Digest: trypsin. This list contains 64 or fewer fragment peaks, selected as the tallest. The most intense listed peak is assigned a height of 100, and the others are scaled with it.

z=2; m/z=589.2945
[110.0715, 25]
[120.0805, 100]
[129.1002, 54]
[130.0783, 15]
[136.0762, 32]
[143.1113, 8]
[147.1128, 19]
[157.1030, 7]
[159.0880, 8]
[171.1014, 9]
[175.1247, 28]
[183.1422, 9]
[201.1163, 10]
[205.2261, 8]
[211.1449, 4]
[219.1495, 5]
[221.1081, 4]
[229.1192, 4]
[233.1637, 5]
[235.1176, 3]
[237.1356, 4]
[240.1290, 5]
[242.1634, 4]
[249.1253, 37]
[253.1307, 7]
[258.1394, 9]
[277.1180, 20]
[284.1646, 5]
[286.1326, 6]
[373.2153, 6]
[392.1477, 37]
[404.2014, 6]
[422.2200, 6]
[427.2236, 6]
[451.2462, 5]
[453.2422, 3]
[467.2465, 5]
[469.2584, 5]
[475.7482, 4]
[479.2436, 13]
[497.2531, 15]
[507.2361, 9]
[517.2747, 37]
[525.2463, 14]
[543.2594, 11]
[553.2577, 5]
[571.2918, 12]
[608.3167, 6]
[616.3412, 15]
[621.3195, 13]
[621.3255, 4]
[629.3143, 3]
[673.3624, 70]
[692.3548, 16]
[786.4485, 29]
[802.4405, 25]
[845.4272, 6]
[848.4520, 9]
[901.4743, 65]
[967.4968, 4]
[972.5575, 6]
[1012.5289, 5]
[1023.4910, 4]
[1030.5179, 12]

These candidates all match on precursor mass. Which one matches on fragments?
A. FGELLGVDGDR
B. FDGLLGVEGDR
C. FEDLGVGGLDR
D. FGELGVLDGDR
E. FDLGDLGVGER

Pick C, FEDLGVGGLDR. Ion matches (b and y): 1 for A, 1 for B, 9 for C, 1 for D and 2 for E.

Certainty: confident
Ions assigned: 120.0805: imm. F | 229.1192: DL internal | 249.1253: a(2) | 277.1180: b(2) | 392.1477: b(3) | 451.2462: y(9) 2+ | 517.2747: y(5) | 616.3412: y(6) | 673.3624: y(7) | 786.4485: y(8) | 901.4743: y(9) | 1030.5179: y(10)